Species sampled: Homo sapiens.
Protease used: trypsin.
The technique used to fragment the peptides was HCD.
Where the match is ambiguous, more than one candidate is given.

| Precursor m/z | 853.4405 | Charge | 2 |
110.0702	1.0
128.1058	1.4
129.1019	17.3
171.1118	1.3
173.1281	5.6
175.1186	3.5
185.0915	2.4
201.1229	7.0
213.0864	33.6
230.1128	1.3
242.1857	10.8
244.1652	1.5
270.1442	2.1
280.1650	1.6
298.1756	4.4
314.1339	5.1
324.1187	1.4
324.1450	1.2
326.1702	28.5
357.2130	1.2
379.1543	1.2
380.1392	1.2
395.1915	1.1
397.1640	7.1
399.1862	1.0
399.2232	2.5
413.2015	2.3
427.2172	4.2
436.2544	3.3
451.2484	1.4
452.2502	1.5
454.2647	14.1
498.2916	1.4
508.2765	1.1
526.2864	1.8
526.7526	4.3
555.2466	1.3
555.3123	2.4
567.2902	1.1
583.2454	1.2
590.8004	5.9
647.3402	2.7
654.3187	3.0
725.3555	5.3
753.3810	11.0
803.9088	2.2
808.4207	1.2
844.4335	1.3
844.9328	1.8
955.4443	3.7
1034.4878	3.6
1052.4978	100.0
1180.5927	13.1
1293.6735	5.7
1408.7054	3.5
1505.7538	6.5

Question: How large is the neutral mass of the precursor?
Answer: It comes to 1704.866 Da, via (m/z − 1.00728) × 2.

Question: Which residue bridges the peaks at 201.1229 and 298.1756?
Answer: Delta = 97.0527; match: proline (P) (residue mass 97.0528).

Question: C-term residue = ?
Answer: Arginine (R)

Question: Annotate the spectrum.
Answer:
* 173.1281 = a2
* 175.1186 = y1
* 185.0915 = int PD-CO
* 201.1229 = b2
* 213.0864 = int PD
* 242.1857 = int LK
* 280.1650 = b3-H2O
* 298.1756 = b3
* 314.1339 = int TPD
* 326.1702 = int PDL
* 357.2130 = int DLK
* 395.1915 = b4-H2O
* 399.1862 = int PTEA
* 413.2015 = b4
* 427.2172 = int TPDL
* 454.2647 = int PDLK
* 498.2916 = a5
* 508.2765 = b5-H2O
* 526.2864 = b5
* 526.7526 = y10++
* 567.2902 = y5
* 590.8004 = y11++
* 647.3402 = y12++
* 654.3187 = y6
* 725.3555 = y7
* 753.3810 = y14++
* 803.9088 = y15++
* 844.4335 = precursor-H2O++
* 844.9328 = precursor-NH3++
* 955.4443 = y9
* 1034.4878 = y10-H2O
* 1052.4978 = y10
* 1180.5927 = y11
* 1293.6735 = y12
* 1408.7054 = y13
* 1505.7538 = y14

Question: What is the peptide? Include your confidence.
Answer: VTPDLKPTEASSSAFR (confidence 0.99)